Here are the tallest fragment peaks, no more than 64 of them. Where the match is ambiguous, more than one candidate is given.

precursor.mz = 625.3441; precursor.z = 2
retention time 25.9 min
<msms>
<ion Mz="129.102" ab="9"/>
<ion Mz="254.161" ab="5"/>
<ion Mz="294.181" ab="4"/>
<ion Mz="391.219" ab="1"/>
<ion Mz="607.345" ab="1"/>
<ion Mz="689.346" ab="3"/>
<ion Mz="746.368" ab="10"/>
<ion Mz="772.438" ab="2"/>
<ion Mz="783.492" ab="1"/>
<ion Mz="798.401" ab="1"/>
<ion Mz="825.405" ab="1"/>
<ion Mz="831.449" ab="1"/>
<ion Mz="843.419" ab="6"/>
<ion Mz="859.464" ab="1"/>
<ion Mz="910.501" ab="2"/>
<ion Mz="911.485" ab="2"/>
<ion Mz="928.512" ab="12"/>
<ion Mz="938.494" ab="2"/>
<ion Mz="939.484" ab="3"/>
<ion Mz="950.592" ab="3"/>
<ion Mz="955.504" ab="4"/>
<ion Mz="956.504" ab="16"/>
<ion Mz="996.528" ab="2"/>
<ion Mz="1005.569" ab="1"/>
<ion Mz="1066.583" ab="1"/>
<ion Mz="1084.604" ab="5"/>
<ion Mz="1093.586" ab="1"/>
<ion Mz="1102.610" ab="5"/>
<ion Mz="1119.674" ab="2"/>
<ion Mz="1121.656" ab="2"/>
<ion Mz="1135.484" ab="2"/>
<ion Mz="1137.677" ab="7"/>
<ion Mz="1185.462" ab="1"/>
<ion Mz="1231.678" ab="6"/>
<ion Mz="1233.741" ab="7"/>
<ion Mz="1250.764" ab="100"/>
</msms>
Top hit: RPHSPNGPLKF [0.99]
Formula: C57H88N18O14
Calculated mass: 1248.6727 Da
Mass error: +0.7 ppm
Protein match: Ephrin-A5 (EFNA5, P52803)
Position in protein: 104-114
Organism: Homo sapiens
Fragment assignments: 254.161 b2, 294.181 y2, 391.219 b3, 689.346 b6, 746.368 b7, 772.438 y7, 825.405 b8-H2O, 843.419 b8, 859.464 y8, 928.512 a9, 938.494 b9-H2O, 939.484 b9-NH3, 956.504 b9, 996.528 y9, 1066.583 b10-H2O, 1084.604 b10, 1093.586 y10

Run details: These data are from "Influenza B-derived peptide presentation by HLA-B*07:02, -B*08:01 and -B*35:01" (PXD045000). Sample species: Homo sapiens. Cryomilled cell lysis, HLA-I immunoaffinity purification with W6/32, acid elution, RP-HPLC fractionation pooled into 9 pools, iRT peptides spiked; DDA LC-MS/MS on Q Exactive Plus. There was no protease digestion in this experiment.